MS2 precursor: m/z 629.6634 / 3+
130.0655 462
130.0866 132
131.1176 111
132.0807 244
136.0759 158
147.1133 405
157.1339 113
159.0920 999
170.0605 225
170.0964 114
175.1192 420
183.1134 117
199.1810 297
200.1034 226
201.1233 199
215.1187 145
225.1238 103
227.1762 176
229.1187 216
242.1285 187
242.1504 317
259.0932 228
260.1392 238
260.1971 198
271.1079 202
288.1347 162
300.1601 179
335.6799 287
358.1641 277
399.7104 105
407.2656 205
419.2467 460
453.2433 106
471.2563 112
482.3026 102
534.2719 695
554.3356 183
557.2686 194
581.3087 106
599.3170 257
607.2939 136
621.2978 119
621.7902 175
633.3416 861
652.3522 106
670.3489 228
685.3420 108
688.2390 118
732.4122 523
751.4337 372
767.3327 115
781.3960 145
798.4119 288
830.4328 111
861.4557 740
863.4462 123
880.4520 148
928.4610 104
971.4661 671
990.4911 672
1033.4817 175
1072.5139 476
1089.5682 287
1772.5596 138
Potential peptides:
- LQQTQAQVEEVVDIMR, confident
Matched intensity: 47%; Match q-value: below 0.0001; Organism: Mus musculus; Neutral mass: 1885.968 Da
Fragment assignments: 175.1192 (y1); 200.1034 (internal QA); 201.1233 (internal VE-CO); 225.1238 (b2-NH3); 229.1187 (internal VE); 242.1504 (b2); 259.0932 (internal EE); 358.1641 (internal VEE); 419.2467 (y3); 453.2433 (b4-H2O); 471.2563 (b4); 534.2719 (y4); 581.3087 (b5-H2O); 599.3170 (b5); 633.3416 (y5); 652.3522 (b6-H2O); 670.3489 (b6); 732.4122 (y6); 781.3960 (b7-NH3); 798.4119 (b7); 861.4557 (y7); 880.4520 (b8-NH3); 990.4911 (y8); 1089.5682 (y9)
Probable second peptide in the scan: WTGDNMFFIK/2 at m/z 629.80, with 147.1133 (y1); 260.1971 (y2); 288.1347 (b2); 407.2656 (y3); 554.3356 (y4); 971.4661 (y8); 1072.5139 (y9)

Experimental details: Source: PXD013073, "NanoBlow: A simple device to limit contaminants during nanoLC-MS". Origin (species): Mus musculus. The sample: material: brain tryptic digest; dose: 100 ng peptide injected. Protein digestion was performed with trypsin. Instrument = Q Exactive; fragmentation = HCD.